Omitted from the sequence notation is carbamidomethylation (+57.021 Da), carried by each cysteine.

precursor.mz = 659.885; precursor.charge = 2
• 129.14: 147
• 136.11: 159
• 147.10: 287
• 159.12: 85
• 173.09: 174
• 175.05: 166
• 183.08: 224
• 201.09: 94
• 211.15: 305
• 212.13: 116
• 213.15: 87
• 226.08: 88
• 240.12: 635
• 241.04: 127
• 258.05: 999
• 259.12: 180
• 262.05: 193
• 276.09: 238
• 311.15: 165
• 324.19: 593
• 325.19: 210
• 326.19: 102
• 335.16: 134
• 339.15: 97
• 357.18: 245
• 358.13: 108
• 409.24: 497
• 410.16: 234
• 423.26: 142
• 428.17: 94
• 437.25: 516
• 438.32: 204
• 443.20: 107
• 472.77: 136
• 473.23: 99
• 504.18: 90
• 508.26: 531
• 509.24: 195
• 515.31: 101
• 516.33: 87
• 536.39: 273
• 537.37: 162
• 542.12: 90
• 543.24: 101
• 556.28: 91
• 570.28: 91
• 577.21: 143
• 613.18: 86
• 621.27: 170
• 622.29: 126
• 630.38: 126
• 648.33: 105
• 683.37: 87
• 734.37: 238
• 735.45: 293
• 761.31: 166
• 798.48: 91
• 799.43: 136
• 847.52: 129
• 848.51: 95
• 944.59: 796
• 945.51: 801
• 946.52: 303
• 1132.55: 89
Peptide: SSTVPLLIVFDK
Chance of being right: 99%
Lower-ranked matches: n/a
Modified residues: none
Molecular formula: C62H103N13O18
Theoretical neutral mass: 1317.7544 Da
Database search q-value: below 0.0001
Protein match: Squalene-hopene cyclase (Tery_0727, Q118B5)
Position in protein: 168-179
Organism: Trichodesmium erythraeum
Neutral mass: 1317.755 Da
Residues whose order the peaks leave open: D11-K12
Peak labels:
129.14,y1-H2O
147.10,y1 or a2
175.05,b2
258.05,b3-H2O
262.05,y2
276.09,b3
357.18,b4-H2O
409.24,y3
472.77,y8++
508.26,y4
509.24,y4 isotope
621.27,y5
734.37,y6
847.52,y7
944.59,y8

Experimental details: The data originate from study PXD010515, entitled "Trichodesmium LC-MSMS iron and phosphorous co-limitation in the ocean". This sample is of Trichodesmium erythraeum IMS101 origin. Sample conditions: strain: IMS101. The digesting enzyme was trypsin. The peptides were measured on Orbitrap Fusion. Fragment masses are of low resolution, good to about 0.5 m/z.